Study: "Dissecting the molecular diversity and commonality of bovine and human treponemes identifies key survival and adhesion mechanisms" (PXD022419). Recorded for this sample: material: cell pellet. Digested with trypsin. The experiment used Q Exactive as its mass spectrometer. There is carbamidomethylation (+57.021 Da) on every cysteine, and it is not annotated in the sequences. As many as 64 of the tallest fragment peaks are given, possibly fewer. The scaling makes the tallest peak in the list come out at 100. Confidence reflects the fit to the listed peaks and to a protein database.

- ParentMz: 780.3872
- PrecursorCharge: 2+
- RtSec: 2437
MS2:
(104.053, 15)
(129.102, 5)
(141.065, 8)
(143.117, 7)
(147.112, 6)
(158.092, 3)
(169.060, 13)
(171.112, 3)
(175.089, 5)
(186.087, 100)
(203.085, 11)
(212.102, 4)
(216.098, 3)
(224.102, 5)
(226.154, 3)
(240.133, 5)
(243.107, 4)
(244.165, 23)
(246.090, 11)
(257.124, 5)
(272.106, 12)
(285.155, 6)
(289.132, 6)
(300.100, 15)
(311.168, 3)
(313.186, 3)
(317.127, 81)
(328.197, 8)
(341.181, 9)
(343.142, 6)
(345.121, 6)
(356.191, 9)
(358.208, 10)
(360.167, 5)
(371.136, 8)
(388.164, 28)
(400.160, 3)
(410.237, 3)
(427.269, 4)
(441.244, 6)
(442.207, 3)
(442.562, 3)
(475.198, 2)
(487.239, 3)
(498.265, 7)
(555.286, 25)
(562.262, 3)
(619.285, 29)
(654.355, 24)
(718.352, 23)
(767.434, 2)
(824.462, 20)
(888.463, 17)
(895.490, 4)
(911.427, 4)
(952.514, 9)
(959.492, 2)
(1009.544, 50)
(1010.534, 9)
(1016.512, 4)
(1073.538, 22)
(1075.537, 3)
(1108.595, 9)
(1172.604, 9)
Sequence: ANMAVGGAGIVGGM[+15.9949]NPK [0.99]
Modifications: oxidation on M14; Theoretical neutral mass: 1558.7596 Da; Error: +0.2 ppm; Explained intensity: 84%; Cleavages seen: 13 of 16; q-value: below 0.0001; Measured neutral mass: 1558.760 Da; Residues the ladder does not order: A1-N2, G9-I10, G13-M14
Peak labels: 104.053 = imm. M; 129.102 = y1-H2O; 143.117 = internal AV-CO; 147.112 = y1; 158.092 = a2; 169.060 = b2-NH3; 171.112 = internal AV; 175.089 = internal MA-CO; 186.087 = b2; 203.085 = internal MA; 212.102 = internal NP; 226.154 = y2-H2O; 243.107 = internal GGAG; 244.165 = y2; 246.090 = internal NM; 285.155 = internal AVGG; 289.132 = a3; 300.100 = b3-NH3; 317.127 = b3; 341.181 = y3-NH3; 358.208 = y3; 360.167 = a4; 371.136 = b4-NH3; 388.164 = b4; 441.244 = y4-CH4SO; 498.265 = y5-CH4SO; 555.286 = y6-CH4SO; 562.262 = y5; 619.285 = y6; 654.355 = y7-CH4SO; 718.352 = y7; 767.434 = y8-CH4SO; 824.462 = y9-CH4SO; 888.463 = y9; 952.514 = y11-CH4SO; 959.492 = y10; 1009.544 = y12-CH4SO; 1016.512 = y11; 1073.538 = y12; 1172.604 = y13